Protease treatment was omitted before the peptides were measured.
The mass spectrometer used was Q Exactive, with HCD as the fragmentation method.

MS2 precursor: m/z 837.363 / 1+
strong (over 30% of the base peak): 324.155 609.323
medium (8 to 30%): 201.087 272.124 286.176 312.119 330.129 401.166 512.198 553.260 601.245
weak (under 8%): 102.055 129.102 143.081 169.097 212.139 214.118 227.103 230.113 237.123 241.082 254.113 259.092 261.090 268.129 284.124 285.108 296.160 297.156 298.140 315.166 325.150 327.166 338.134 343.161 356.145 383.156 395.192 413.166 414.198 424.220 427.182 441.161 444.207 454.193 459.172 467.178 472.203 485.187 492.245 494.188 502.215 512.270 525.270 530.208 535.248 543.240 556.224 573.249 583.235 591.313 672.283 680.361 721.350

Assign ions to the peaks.
102.055: a1+ | 237.123: y2+ | 259.092: b2+ | 330.129: b3+ | 441.161: b4-H2O+ | 459.172: b4+ | 502.215: a5+ | 512.198: b5-H2O+ | 530.208: b5+ | 573.249: a6+ | 583.235: b6-H2O+ | 601.245: b6+ | 672.283: b7+

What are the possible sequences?
EEAEAAAF
Estimated confidence: 99%

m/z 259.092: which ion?
The ion observed at m/z 259.092 is b2+. It represents the first 2 residues (EE), charge 1+.

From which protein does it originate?
PALM2-AKAP2 fusion protein (PALM2AKAP2, Q9Y2D5), residues 839 to 846 (shared; other genes: 1).

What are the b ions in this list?
b2, b3, b4, b5, b6 and b7.